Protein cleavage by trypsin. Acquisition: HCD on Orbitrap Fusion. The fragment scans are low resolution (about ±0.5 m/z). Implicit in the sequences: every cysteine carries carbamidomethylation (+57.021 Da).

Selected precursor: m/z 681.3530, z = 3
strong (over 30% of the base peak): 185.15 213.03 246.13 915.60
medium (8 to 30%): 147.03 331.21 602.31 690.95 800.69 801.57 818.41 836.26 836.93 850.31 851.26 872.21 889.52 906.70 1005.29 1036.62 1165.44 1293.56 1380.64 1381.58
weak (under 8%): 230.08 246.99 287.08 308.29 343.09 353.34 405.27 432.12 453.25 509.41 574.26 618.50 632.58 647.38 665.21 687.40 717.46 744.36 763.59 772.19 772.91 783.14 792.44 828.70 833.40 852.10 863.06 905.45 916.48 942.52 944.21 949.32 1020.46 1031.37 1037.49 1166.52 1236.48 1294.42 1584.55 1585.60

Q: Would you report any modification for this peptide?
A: None to report.

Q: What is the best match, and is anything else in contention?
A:
1. VISAAGYSGAEFATDKIDVK	99%

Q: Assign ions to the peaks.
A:
147.03	y1
185.15	a2
213.03	b2
246.13	y2
574.26	y10-H2O++
602.31	y5
647.38	y12++
690.95	y13++
717.46	y6
772.19	y14++
800.69	y15++
818.41	y7
836.26	y16++
863.06	y17-H2O++
872.21	y17++
889.52	y8
906.70	y18-H2O++ or y18-NH3++
915.60	y18++
1036.62	y9
1037.49	y9 isotope
1165.44	y10
1166.52	y10 isotope
1236.48	y11
1293.56	y12
1294.42	y12 isotope
1380.64	y13
1381.58	y13 isotope

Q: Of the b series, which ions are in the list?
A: b2.